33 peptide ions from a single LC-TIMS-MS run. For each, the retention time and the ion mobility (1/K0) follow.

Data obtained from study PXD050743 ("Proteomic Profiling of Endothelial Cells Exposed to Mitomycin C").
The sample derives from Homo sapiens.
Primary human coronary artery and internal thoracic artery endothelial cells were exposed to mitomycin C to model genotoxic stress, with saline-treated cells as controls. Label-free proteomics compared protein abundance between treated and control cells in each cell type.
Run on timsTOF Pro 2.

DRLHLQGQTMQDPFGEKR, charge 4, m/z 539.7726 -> 1/K0 0.855, RT 22.9 min
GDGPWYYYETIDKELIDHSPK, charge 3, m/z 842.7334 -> 1/K0 1.032, RT 53.9 min
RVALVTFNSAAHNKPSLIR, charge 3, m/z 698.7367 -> 1/K0 0.975, RT 25.4 min
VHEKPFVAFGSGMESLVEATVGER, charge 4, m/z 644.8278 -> 1/K0 0.936, RT 55.2 min
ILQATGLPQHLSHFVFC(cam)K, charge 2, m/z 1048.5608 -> 1/K0 1.295, RT 44.6 min
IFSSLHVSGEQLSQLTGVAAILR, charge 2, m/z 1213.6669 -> 1/K0 1.331, RT 58.7 min
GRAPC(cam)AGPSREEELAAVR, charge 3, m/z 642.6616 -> 1/K0 0.888, RT 12.9 min
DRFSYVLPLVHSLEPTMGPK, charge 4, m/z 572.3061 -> 1/K0 0.809, RT 54.2 min
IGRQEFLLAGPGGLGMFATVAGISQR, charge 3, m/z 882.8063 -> 1/K0 1.169, RT 60.3 min
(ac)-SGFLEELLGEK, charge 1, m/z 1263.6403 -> 1/K0 1.529, RT 63.6 min
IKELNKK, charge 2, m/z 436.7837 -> 1/K0 0.779, RT 2.7 min
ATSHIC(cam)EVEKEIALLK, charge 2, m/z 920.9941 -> 1/K0 1.200, RT 36.5 min
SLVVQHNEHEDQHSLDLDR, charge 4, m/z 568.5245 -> 1/K0 0.864, RT 14.9 min
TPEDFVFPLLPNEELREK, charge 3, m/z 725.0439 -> 1/K0 0.872, RT 55.5 min
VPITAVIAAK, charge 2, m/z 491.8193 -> 1/K0 0.802, RT 29.9 min
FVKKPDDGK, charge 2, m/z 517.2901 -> 1/K0 0.863, RT 5.6 min
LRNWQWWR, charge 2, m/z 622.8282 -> 1/K0 0.904, RT 33.9 min
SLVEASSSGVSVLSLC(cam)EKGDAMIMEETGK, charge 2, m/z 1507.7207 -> 1/K0 1.494, RT 52.4 min
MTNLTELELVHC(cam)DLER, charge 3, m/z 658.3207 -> 1/K0 0.925, RT 42.5 min
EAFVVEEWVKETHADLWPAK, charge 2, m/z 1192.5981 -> 1/K0 1.352, RT 55.5 min
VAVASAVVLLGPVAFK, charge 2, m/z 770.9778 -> 1/K0 1.113, RT 58.8 min
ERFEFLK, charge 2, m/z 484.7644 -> 1/K0 0.830, RT 23.8 min
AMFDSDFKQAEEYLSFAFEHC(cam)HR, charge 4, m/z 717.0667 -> 1/K0 0.905, RT 59.0 min
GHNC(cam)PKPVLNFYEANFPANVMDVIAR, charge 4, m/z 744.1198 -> 1/K0 0.915, RT 57.8 min
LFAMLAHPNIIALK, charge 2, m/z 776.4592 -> 1/K0 1.090, RT 52.0 min
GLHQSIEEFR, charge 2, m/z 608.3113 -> 1/K0 0.927, RT 16.6 min
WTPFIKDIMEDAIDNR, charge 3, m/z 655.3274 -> 1/K0 0.870, RT 56.8 min
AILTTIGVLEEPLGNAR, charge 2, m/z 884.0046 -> 1/K0 1.180, RT 54.5 min
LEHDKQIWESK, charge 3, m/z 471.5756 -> 1/K0 0.732, RT 10.8 min
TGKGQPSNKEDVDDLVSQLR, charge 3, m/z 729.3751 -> 1/K0 0.919, RT 26.8 min
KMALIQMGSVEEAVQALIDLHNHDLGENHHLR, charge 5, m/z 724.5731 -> 1/K0 0.933, RT 59.5 min
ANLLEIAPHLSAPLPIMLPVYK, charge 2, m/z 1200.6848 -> 1/K0 1.373, RT 61.9 min
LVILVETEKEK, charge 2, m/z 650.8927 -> 1/K0 0.986, RT 24.4 min